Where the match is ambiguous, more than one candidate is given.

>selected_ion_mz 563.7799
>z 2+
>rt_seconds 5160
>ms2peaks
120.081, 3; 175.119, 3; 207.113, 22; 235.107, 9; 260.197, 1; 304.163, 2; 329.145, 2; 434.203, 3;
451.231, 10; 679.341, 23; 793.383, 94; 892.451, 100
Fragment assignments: nothing assigned
Sequences that fit: no confident match
Measured neutral mass: 1125.545 Da

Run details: Material from Homo sapiens was analysed. Experimental condition: clinical group: ovarian cancer metastasis; extract: ECM enrichment, urea solubilization, trypsin digest. The protease here was trypsin. Note that the instrument was Q Exactive.